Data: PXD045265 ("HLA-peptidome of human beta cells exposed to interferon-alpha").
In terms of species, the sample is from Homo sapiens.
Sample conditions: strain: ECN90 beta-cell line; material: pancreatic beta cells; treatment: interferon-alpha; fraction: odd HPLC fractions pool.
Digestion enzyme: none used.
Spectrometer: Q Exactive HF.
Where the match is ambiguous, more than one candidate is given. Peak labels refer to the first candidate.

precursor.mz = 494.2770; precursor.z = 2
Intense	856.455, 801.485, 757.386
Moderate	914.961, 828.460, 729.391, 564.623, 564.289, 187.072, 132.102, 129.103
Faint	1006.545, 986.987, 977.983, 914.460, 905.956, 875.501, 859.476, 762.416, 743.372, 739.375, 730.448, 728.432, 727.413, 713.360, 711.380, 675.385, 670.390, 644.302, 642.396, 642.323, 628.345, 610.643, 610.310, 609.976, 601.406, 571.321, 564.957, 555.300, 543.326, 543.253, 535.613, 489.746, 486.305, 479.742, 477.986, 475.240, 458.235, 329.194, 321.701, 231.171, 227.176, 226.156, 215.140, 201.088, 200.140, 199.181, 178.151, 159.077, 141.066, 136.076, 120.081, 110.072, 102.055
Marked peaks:
132.102	y1 +L
231.171	y2 +V
601.406	y5 +RTL
730.448	y6 +E
801.485	y7 +A
187.072	b2 +GE
543.253	b5 +AER
644.302	b6 +T
757.386	b7 +L
856.455	b8 +V
739.375	b7-H2O
159.077	a2
729.391	a7
828.460	a8
201.088	internal EA
215.140	internal TL
458.235	internal AERT
102.055	immonium E
Possible identities:
1. GEAERTLVL	99%
Calculated monoisotopic mass: 986.5397 Da | Matched intensity: 61% | Cleavages seen: 7 of 8 | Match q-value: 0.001 | Protein's organism: Homo sapiens